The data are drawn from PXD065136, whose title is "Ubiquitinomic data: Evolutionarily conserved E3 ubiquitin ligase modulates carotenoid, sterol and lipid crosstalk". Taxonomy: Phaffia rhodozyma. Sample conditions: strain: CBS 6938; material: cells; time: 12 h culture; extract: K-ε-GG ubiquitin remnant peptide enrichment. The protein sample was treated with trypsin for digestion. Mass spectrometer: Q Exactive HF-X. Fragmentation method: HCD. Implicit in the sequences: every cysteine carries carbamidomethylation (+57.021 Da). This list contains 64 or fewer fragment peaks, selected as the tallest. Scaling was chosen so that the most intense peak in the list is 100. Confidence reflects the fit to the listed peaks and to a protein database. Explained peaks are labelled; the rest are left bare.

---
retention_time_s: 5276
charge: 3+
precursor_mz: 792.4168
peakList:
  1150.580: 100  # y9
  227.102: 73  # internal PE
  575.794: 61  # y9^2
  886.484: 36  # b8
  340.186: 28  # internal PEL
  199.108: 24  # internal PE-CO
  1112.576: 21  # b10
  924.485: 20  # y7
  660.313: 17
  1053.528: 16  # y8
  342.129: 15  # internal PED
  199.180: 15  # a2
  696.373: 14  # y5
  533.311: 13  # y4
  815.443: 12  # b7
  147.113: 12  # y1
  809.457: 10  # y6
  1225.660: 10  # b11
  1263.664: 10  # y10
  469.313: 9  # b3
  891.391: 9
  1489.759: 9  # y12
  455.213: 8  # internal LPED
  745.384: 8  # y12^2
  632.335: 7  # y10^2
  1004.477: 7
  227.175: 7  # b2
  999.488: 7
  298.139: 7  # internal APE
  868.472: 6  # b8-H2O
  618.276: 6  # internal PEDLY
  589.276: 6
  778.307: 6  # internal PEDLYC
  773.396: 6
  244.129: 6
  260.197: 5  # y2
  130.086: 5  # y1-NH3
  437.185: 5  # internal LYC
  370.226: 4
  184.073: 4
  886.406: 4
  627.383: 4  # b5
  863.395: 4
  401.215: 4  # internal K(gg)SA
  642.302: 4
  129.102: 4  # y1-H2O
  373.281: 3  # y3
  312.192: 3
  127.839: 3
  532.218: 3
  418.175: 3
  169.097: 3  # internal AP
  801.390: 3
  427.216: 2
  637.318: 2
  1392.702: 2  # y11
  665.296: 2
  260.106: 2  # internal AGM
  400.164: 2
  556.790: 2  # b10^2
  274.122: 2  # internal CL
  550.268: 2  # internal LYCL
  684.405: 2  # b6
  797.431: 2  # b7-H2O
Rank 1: ILK(gg)SAGMAPELPEDLYCLIK (near certain)
Elemental formula: C106H175N25O32S2
Monoisotopic mass: 2374.2276 Da
Share of listed intensity explained: 86%
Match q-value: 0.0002
Taxon: Phaffia rhodozyma